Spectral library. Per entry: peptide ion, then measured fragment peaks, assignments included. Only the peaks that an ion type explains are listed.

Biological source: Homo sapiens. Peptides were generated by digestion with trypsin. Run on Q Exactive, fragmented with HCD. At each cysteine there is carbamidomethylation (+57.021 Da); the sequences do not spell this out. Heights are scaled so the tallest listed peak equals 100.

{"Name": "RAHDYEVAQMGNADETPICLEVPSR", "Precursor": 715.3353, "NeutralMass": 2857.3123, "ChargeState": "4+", "peak_list": [[860.429, 100, "y7"], [1070.560, 89, "y9"], [359.203, 77, "y3"], [587.315, 64, "y5"], [535.788, 60, "y9++"], [700.398, 51, "y6"], [458.272, 47, "y4"], [894.882, 41, "b16++"], [844.358, 32, "b15++"], [436.205, 32, "b7++"], [942.443, 30, "b8"], [772.334, 30, "b6"], [885.880, 30, "b16-H2O++"], [871.407, 28, "b7"], [722.323, 27, "b13++"], [779.837, 27, "b14++"], [480.234, 20, "b4"], [1201.543, 19, "b10"], [471.725, 19, "b8++"], [386.671, 19, "b6++"], [686.805, 16, "b12++"], [973.517, 16, "y8"], [601.276, 15, "b10++"], [371.175, 14, "int PIC"], [211.144, 13, "int PI"], [430.718, 12, "y7++"], [999.952, 10, "b18++"], [246.127, 10, "int IC-CO"], [1080.469, 10, "b19++ iso1"], [629.782, 9, "b11++"], [1171.620, 9, "y10"], [771.327, 9, "b14-NH3++"], [403.165, 8, "int CLE"], [586.302, 7, "y10++"], [422.208, 7, "y7-NH3++"], [1079.973, 7, "b19++"], [643.293, 7, "b5"], [613.299, 6, "int PICLE"], [835.847, 6, "b15-NH3++"], [274.121, 6, "int IC"], [843.409, 6, "y7-NH3"], [481.885, 5, "b13+++"]]}
Probability correct: 99%

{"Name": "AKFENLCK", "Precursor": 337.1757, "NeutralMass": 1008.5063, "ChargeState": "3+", "peak_list": [[86.097, 100, "immonium L/I"], [129.102, 73, "y1-H2O"], [84.081, 58, "immonium K-NH3"], [120.081, 38, "immonium F"], [307.143, 32, "y2"], [147.113, 18, "y1"], [84.045, 13, "immonium E-H2O"], [130.086, 13, "y1-NH3"], [420.228, 13, "y3"], [461.229, 13, "y7-NH3++"], [102.055, 10, "immonium E"], [200.139, 8, "b2"], [469.743, 8, "y7++"], [517.244, 7, "y4-NH3"], [87.056, 7, "immonium N"], [249.123, 6, "int FE-CO"], [74.061, 6, "y1++"], [476.247, 6, "b4"], [133.043, 6, "immonium C(cam)"], [289.132, 6, "y2-H2O"], [793.349, 5, "y6-NH3"], [290.114, 5, "y2-NH3"], [534.271, 4, "y4"], [810.375, 4, "y6"], [277.117, 4, "int FE"], [101.108, 4, "immonium K"], [646.287, 4, "y5-NH3"], [459.221, 4, "b4-NH3"], [210.617, 3, "y3++"], [274.121, 3, "int LC"], [347.207, 3, "b3"], [590.294, 3, "b5"]]}
Probability correct: 99%

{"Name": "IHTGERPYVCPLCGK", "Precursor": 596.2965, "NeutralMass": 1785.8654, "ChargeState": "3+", "peak_list": [[768.866, 100, "y13++"], [251.150, 54, "b2"], [590.625, 52, "parent-NH3+++"], [558.600, 50, "y14+++"], [590.291, 41, "parent-H2O+++"], [718.344, 24, "y12++"], [364.165, 13, "y3"], [204.134, 13, "y2"], [223.156, 12, "a2"], [129.102, 12, "y1-H2O"], [574.302, 10, "y5"], [760.359, 9, "y13-NH3++"], [759.863, 9, "y13-H2O++"], [147.113, 7, "y1"], [233.128, 7, "int PY-CO"], [837.404, 7, "y14++"], [130.086, 6, "y1-NH3"], [133.043, 6, "immonium C(cam)"], [136.075, 5, "immonium Y"], [261.123, 5, "int PY"], [352.197, 5, "b3"], [734.328, 5, "y6"], [607.288, 2, "b10++"], [239.114, 2, "int HT"], [598.290, 2, "b10-H2O++"], [186.123, 2, "y2-H2O"]]}
Probability correct: 99%

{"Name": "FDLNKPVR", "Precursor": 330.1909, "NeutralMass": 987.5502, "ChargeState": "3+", "peak_list": [[86.097, 100, "immonium L/I"], [120.081, 81, "immonium F"], [70.066, 24, "immonium P"], [371.240, 23, "y3"], [421.248, 18, "y7++"], [201.123, 18, "int DL-CO"], [72.081, 16, "immonium V"], [84.081, 12, "immonium K-NH3"], [175.119, 11, "y1"], [363.735, 11, "y6++"], [613.375, 10, "y5"], [307.192, 7, "y5++"], [235.108, 6, "a2"], [499.334, 5, "y4"], [229.118, 5, "int DL"], [412.735, 3, "y7-NH3++"], [355.221, 3, "y6-NH3++"], [263.103, 3, "b2"], [274.188, 2, "y2"], [243.146, 2, "int NK"]]}
Probability correct: 99%